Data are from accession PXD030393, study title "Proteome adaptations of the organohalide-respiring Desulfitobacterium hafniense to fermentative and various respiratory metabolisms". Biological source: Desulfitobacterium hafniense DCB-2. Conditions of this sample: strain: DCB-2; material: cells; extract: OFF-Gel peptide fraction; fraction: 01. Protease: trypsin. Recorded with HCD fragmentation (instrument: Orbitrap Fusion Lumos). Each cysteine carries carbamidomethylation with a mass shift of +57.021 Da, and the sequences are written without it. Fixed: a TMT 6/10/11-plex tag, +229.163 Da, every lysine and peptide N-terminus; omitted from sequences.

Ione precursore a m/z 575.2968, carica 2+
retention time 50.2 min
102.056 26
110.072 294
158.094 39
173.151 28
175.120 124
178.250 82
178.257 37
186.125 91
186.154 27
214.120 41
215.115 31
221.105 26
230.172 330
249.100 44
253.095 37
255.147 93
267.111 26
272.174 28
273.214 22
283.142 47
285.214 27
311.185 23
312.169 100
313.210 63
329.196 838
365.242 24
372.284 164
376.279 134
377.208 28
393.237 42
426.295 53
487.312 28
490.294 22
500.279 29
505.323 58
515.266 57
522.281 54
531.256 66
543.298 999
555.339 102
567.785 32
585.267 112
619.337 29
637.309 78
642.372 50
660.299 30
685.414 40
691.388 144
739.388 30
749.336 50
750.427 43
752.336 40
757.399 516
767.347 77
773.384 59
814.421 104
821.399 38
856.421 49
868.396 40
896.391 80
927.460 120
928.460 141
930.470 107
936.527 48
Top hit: M(+15.99)IESDGPR
P(correct): 99%
Modifications: oxidation on M1
Formula: C44[13C]4H81N12[15N]O17S
Calculated mass: 1148.5699 Da
Precursor error: +8.0 ppm
Matched intensity: 57%
Backbone bonds with an ion: 6 of 7
Organism: Desulfitobacterium hafniense
Observed mass: 1148.579 Da
Stretches of unproven order: S4-D5
Labelled peaks:
102.056 26 "imm E"
110.072 294 "?"
158.094 39 "y1-17"
173.151 28 "?"
175.120 124 "y1"
178.250 82 "?"
178.257 37 "?"
186.125 91 "?"
186.154 27 "?"
214.120 41 "?"
215.115 31 "?"
221.105 26 "?"
230.172 330 "intact tag"
249.100 44 "?"
253.095 37 "?"
255.147 93 "y2-17"
267.111 26 "?"
272.174 28 "y2"
273.214 22 "?"
283.142 47 "?"
285.214 27 "?"
311.185 23 "y3-18"
312.169 100 "y3-17"
313.210 63 "?"
329.196 838 "y3"
365.242 24 "?"
372.284 164 "?"
376.279 134 "?"
377.208 28 "b1"
393.237 42 "?"
426.295 53 "b2-64"
487.312 28 "?"
490.294 22 "b2"
500.279 29 "?"
505.323 58 "?"
515.266 57 "?"
522.281 54 "?"
531.256 66 "y5"
543.298 999 "parent-64^2"
555.339 102 "b3-64"
567.785 32 "?"
585.267 112 "?"
619.337 29 "b3"
637.309 78 "?"
642.372 50 "b4-64"
660.299 30 "y6"
685.414 40 "?"
691.388 144 "?"
739.388 30 "?"
749.336 50 "?"
750.427 43 "?"
752.336 40 "?"
757.399 516 "b5-64"
767.347 77 "?"
773.384 59 "y7"
814.421 104 "b6-64"
821.399 38 "b5"
856.421 49 "?"
868.396 40 "?"
896.391 80 "?"
927.460 120 "?"
928.460 141 "?"
930.470 107 "?"
936.527 48 "?"